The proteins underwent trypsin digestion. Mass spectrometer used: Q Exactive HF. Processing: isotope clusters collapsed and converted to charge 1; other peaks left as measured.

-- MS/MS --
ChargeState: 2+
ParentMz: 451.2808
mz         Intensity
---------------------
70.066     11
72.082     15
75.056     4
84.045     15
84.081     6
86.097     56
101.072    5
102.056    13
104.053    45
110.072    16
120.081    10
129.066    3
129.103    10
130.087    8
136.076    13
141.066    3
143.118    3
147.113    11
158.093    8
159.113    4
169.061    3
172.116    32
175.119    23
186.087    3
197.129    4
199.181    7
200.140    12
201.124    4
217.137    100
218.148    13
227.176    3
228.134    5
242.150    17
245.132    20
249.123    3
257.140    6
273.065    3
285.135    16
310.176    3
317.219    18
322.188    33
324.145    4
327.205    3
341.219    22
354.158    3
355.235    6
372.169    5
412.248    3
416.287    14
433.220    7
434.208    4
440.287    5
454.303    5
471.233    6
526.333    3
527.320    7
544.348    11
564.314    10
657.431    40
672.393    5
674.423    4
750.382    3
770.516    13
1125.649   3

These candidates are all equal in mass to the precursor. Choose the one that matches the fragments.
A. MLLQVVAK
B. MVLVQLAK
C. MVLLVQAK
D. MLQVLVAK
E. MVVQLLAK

Option A. Series b and y, matched ions: 8 for A, 3 for B, 3 for C, 6 for D and 3 for E.

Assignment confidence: 99%
Matched peaks: y1+ +K = 147.113, y2+ +A = 218.148, y3+ +V = 317.219, y4+ +V = 416.287, y5+ +Q = 544.348, y6+ +L = 657.431, y7+ +L = 770.516, b2+ +ML = 245.132, y1-H2O+ = 129.103, y1-NH3+ = 130.087, y2-H2O+ = 200.140, y2-NH3+ = 201.124, y5-NH3+ = 527.320, a2+ = 217.137, LL-CO internal = 199.181, LL internal = 227.176, QV internal = 228.134, LQ internal = 242.150, QVV internal = 327.205, LQV internal = 341.219, LLQ internal = 355.235, LQVV internal = 440.287, LLQV internal = 454.303, immonium V = 72.082, immonium Q-NH3 = 84.045, immonium K-NH3 = 84.081, immonium L/I = 86.097, immonium Q = 101.072, immonium M = 104.053